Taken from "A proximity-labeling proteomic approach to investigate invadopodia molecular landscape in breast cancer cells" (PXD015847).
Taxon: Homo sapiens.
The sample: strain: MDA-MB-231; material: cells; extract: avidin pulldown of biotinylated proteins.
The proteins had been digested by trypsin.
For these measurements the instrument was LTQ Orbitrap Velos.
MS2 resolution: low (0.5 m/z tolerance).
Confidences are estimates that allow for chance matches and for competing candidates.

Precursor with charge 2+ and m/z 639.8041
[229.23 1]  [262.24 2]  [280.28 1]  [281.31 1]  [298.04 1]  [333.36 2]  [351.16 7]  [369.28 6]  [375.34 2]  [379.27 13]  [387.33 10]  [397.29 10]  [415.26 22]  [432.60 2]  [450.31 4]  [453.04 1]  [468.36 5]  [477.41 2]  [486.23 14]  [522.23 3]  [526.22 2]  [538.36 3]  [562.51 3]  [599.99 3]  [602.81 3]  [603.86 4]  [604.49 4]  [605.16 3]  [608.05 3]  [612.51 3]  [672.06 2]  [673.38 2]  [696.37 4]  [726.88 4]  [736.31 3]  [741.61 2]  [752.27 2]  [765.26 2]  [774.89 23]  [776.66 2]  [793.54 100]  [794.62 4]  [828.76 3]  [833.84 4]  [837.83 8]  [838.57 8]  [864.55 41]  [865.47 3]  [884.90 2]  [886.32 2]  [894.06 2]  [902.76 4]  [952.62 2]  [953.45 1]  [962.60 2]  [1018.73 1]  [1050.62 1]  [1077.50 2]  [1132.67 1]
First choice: (+42.01)-EGWAPASYIDK [85%]; else something else [15%]
Precursor mass error: +0.6 ppm
Explained intensity: 58%
Bonds covered: 6 of 10
From protein: SH3 and PX domain-containing protein 2A (SH3PXD2A, Q5TCZ1)
Protein positions: 494-504
Residues whose order the peaks leave open: E1-W3, A6-S7, D10-K11
Fragment annotation:
[229.23 1](unknown)  [262.24 2](y2+)  [280.28 1](unknown)  [281.31 1](unknown)  [298.04 1](unknown)  [333.36 2](unknown)  [351.16 7](unknown)  [369.28 6](unknown)  [375.34 2](y3+)  [379.27 13](unknown)  [387.33 10](a3+)  [397.29 10](b3-H2O+ or y7++)  [415.26 22](b3+)  [432.60 2](unknown)  [450.31 4](unknown)  [453.04 1](unknown)  [468.36 5](b4-H2O+)  [477.41 2](unknown)  [486.23 14](b4+)  [522.23 3](unknown)  [526.22 2](unknown)  [538.36 3](y4+)  [562.51 3](unknown)  [599.99 3](unknown)  [602.81 3](unknown)  [603.86 4](unknown)  [604.49 4](unknown)  [605.16 3](unknown)  [608.05 3](unknown)  [612.51 3](unknown)  [672.06 2](unknown)  [673.38 2](unknown)  [696.37 4](y6+)  [726.88 4](unknown)  [736.31 3](unknown)  [741.61 2](unknown)  [752.27 2](unknown)  [765.26 2](unknown)  [774.89 23](unknown)  [776.66 2](unknown)  [793.54 100](y7+)  [794.62 4](y7+ isotope)  [828.76 3](unknown)  [833.84 4](unknown)  [837.83 8](unknown)  [838.57 8](unknown)  [864.55 41](y8+)  [865.47 3](y8+ isotope)  [884.90 2](unknown)  [886.32 2](unknown)  [894.06 2](unknown)  [902.76 4](unknown)  [952.62 2](unknown)  [953.45 1](unknown)  [962.60 2](unknown)  [1018.73 1](unknown)  [1050.62 1](unknown)  [1077.50 2](unknown)  [1132.67 1](unknown)